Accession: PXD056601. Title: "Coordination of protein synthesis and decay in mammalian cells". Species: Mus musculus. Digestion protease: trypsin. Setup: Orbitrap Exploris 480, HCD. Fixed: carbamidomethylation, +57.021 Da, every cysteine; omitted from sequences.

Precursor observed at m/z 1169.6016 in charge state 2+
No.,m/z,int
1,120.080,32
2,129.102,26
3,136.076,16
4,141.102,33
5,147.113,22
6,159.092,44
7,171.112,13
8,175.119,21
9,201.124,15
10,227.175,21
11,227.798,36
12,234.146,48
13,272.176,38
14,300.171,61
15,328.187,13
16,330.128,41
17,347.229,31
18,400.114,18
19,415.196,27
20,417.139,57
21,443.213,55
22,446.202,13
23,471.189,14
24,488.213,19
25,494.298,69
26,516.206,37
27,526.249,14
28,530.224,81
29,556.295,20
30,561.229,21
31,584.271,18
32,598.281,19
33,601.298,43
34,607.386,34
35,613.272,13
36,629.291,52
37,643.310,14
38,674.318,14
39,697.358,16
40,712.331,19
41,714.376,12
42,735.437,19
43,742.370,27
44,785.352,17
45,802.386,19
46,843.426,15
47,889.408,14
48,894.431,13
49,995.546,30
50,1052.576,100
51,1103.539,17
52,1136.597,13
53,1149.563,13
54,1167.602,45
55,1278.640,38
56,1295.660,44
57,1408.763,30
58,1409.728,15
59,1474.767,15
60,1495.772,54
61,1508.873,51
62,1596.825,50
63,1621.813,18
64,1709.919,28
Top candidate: LWDDVLTSLQDGPYQIFLSK
How sure: 0.99
PTMs: none; Error: -0.3 ppm; Backbone bonds with an ion: 17 of 19; Protein: E3 ubiquitin-protein ligase UHRF1 (Uhrf1, Q8VDF2); Taxon: Mus musculus; Observed mass: 2337.189 Da; Order taken from the database: L1-W2, P13-Y14
Fragment matches: 120.080 (imm. F), 129.102 (y1-H2O), 136.076 (imm. Y), 147.113 (y1), 159.092 (imm. W), 201.124 (internal SL), 234.146 (y2), 272.176 (a2), 300.171 (b2), 328.187 (internal DVL), 330.128 (internal DDV), 347.229 (y3), 415.196 (b3), 417.139 (internal WDD), 443.213 (internal DDVL), 446.202 (internal GPYQ), 494.298 (y4), 516.206 (internal WDDV), 530.224 (b4), 601.298 (a5), 607.386 (y5), 629.291 (b5), 735.437 (y6), 742.370 (b6), 843.426 (b7), 995.546 (y8), 1052.576 (y9), 1167.602 (y10), 1278.640 (y11-NH3), 1295.660 (y11), 1408.763 (y12), 1495.772 (y13), 1596.825 (y14), 1709.919 (y15)